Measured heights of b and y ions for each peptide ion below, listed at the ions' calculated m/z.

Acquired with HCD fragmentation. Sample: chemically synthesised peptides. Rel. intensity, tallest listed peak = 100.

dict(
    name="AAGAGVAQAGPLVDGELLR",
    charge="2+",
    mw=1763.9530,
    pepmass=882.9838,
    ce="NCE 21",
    mzs=[175.119, 200.103, 271.140, 288.203, 328.162, 401.287, 427.230, 498.267, 587.351, 626.326, 697.363, 702.378, 747.917, 754.384, 801.446, 811.947, 851.437, 964.521, 1011.583, 1063.589, 1068.605, 1139.642, 1178.616, 1267.700, 1338.738, 1364.680, 1494.828],
    intensities=[16, 4, 7, 7, 10, 4, 57, 31, 14, 34, 61, 30, 6, 27, 9, 22, 8, 5, 39, 14, 100, 53, 9, 36, 49, 8, 6],
    ann=["y(1)", "b(3)", "b(4)", "y(2)", "b(5)", "y(3)", "b(6)", "b(7)", "y(5)", "b(8)", "b(9)", "y(6)", "y(15)++", "b(10)", "y(7)", "y(17)++", "b(11)", "b(12)", "y(9)", "b(13)", "y(10)", "y(11)", "b(14)", "y(12)", "y(13)", "b(16)", "y(15)"]
)

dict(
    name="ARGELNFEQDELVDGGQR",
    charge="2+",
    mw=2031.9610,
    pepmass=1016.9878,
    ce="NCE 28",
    mzs=[175.119, 228.146, 303.178, 414.210, 417.220, 532.247, 631.316, 641.337, 744.400, 788.405, 873.442, 917.448, 981.469, 988.469, 1045.506, 1116.528, 1160.533, 1245.571, 1289.576, 1392.639, 1402.660, 1501.728, 1506.682, 1616.755, 1619.766, 1730.798, 1805.830, 1858.857],
    intensities=[7, 6, 2, 5, 100, 7, 3, 2, 6, 2, 30, 10, 2, 5, 2, 9, 32, 4, 6, 4, 4, 4, 4, 54, 3, 2, 4, 3],
    ann=["y(1)", "b(2)", "y(2)", "b(4)", "y(4)", "y(5)", "y(6)", "b(6)", "y(7)", "b(7)", "y(8)", "b(8)", "y(17)++", "y(9)", "b(9)", "y(10)", "b(10)", "y(11)", "b(11)", "y(12)", "b(12)", "b(13)", "y(13)", "b(14)", "y(14)", "b(16)", "y(16)", "b(17)"]
)

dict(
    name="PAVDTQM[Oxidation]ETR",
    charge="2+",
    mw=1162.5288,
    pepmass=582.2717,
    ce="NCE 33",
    mzs=[169.097, 175.119, 268.166, 276.167, 383.193, 781.351, 896.378, 995.446, 1066.483],
    intensities=[100, 15, 18, 8, 12, 31, 61, 50, 31],
    ann=["b(2)", "y(1)", "b(3)", "y(2)", "b(4)", "y(6)", "y(7)", "y(8)", "y(9)"]
)

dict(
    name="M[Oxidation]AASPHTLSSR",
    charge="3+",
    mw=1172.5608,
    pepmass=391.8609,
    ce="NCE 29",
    mzs=[175.119, 219.080, 262.151, 282.161, 290.117, 306.134, 349.183, 350.690, 356.658, 377.149, 399.217, 442.733, 462.267, 478.251, 513.770, 563.315, 700.374, 797.426, 884.458],
    intensities=[8, 12, 6, 1, 3, 4, 48, 41, 1, 2, 66, 18, 54, 16, 15, 100, 16, 12, 2],
    ann=["y(1)", "b(2)", "y(2)", "y(5)++", "b(3)", "b(6)++", "y(3)", "y(6)++", "b(7)++", "b(4)", "y(7)++", "y(8)++", "y(4)", "y(9)++", "y(10)++", "y(5)", "y(6)", "y(7)", "y(8)"]
)

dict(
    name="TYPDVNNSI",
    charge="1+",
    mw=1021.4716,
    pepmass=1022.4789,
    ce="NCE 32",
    mzs=[219.134, 265.118, 333.177, 447.220, 477.198, 576.266, 690.309, 758.368, 921.431],
    intensities=[4, 29, 7, 21, 8, 8, 4, 100, 7],
    ann=["y(2)", "b(2)", "y(3)", "y(4)", "b(4)", "b(5)", "b(6)", "y(7)", "y(8)"]
)

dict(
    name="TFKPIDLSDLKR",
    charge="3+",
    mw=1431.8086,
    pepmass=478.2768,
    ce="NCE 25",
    mzs=[175.119, 208.653, 249.123, 266.166, 294.181, 303.214, 309.682, 351.695, 366.224, 377.218, 408.237, 416.298, 423.738, 451.753, 474.271, 480.280, 509.266, 528.806, 531.325, 587.355, 592.854, 618.357, 666.388, 702.382, 731.441, 815.466, 846.468, 902.498, 959.552, 1017.525, 1056.605, 1130.609],
    intensities=[4, 12, 12, 3, 1, 4, 12, 6, 32, 3, 3, 8, 3, 2, 1, 2, 1, 100, 16, 2, 71, 27, 5, 25, 5, 4, 10, 1, 3, 3, 2, 1],
    ann=["y(1)", "y(3)++", "b(2)", "y(4)++", "b(5)++", "y(2)", "y(5)++", "b(6)++", "y(6)++", "b(3)", "b(7)++", "y(3)", "y(7)++", "b(8)++", "b(4)", "y(8)++", "b(9)++", "y(9)++", "y(4)", "b(5)", "y(10)++", "y(5)", "y(11)++", "b(6)", "y(6)", "b(7)", "y(7)", "b(8)", "y(8)", "b(9)", "y(9)", "b(10)"]
)

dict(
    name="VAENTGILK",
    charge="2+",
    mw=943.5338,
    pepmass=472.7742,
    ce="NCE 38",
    mzs=[147.113, 171.113, 260.197, 430.302, 515.246, 531.350, 645.393, 774.436, 845.473],
    intensities=[100, 79, 56, 24, 9, 15, 26, 44, 47],
    ann=["y(1)", "b(2)", "y(2)", "y(4)", "b(5)", "y(5)", "y(6)", "y(7)", "y(8)"]
)

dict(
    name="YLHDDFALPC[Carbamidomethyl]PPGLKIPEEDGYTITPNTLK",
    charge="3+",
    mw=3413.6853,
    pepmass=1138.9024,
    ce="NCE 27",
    mzs=[147.113, 361.245, 414.214, 529.241, 572.340, 644.267, 673.388, 786.472, 789.388, 791.336, 845.930, 862.373, 887.520, 909.978, 919.469, 966.520, 975.457, 1032.517, 1043.557, 1072.510, 1092.083, 1107.604, 1154.551, 1172.099, 1220.625, 1222.631, 1232.541, 1277.167, 1312.686, 1386.220, 1422.183, 1443.733, 1501.247, 1577.769, 1690.853],
    intensities=[3, 4, 34, 16, 34, 18, 24, 7, 10, 22, 8, 47, 9, 7, 94, 4, 100, 6, 9, 5, 67, 35, 12, 6, 89, 10, 29, 20, 8, 11, 9, 8, 14, 61, 10],
    ann=["y(1)", "y(3)", "b(3)", "b(4)", "y(5)", "b(5)", "y(6)", "y(7)", "y(14)++", "b(6)", "y(15)++", "b(7)", "y(8)", "y(16)++", "b(16)++", "y(17)++", "b(8)", "b(18)++", "y(19)++", "b(9)", "y(20)++", "y(10)", "b(20)++", "y(21)++", "y(22)++", "y(11)", "b(10)", "y(23)++", "y(24)++", "y(25)++", "b(25)++", "y(26)++", "y(27)++", "y(14)", "y(15)"]
)